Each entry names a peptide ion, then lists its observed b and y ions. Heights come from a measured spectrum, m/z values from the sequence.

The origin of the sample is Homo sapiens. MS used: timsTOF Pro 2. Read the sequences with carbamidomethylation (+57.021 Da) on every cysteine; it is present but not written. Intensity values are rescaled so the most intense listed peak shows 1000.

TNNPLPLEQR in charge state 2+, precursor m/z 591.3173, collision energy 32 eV
303.1775=347 y2
432.2201=265 y3
540.2776=283 b5
545.3042=539 y4
642.3569=498 y5
755.4410=1000 y6
852.4938=543 y7
966.5367=881 y8

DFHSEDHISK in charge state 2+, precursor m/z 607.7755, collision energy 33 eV
400.1616=1000 b3
728.3574=705 y6
731.2631=792 b6
815.3893=722 y7
868.3220=565 b7
1068.4381=644 b9

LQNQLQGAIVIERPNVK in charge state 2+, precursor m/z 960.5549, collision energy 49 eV
242.1499=773 b2
356.1928=898 b3
457.2769=586 y4
484.2514=383 b4
597.3355=883 b5
613.3780=500 y5
725.3940=438 b6
742.4206=922 y6
782.4155=164 b7
853.4526=445 b8
855.5047=562 y7
954.5731=383 y8
966.5367=70 b9
1138.6942=484 y10
1195.7157=156 y11
1307.7318=1000 b12
1323.7743=406 y12
1436.8584=391 y13